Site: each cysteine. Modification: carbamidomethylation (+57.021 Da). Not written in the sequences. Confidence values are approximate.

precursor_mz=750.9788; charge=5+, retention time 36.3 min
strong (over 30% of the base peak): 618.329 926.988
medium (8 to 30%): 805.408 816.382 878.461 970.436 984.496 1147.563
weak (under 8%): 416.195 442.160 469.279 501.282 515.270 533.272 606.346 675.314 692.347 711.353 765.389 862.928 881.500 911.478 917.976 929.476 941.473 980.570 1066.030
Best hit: FSVQAPGEIPFNGIYYDPPEEEKYVFKHPQPK
Match confidence: fairly high
Mods: none | Chemical formula: C178H252N40O50 | Theoretical neutral mass: 3749.8406 Da | Cleavages seen: 12 of 31 | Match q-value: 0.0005 | Observed mass: 3749.858 Da | Order taken from the database: F1-A5, P6-E8, P10-I14, P19-Y24, F26-K27, P29-K32
Fragment ions: int(PFNG) at 416.195 | int(YYD) at 442.160 | y4 at 469.279 | b5-H2O at 515.270 | b5 at 533.272 | y5 at 606.346 | y15+++ at 618.329 | int(PFNGIY) at 692.347 | y18+++ at 765.389 | b8 at 816.382 | y14++ at 878.461 | y7 at 881.500 | b9-H2O at 911.478 | y15-H2O++ at 917.976 | y15++ at 926.988 | b9 at 929.476 | y23+++ at 941.473 | y8 at 980.570 | y16++ at 984.496 | y17++ at 1066.030 | y18++ at 1147.563

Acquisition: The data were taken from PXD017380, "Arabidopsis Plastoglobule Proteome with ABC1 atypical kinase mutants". Source species: Arabidopsis thaliana. The sample: strain: Col-0; time: 2.5 weeks growth; medium: soil, 16 hour photoperiod. The peptides result from digestion with trypsin. Recorded on Q Exactive.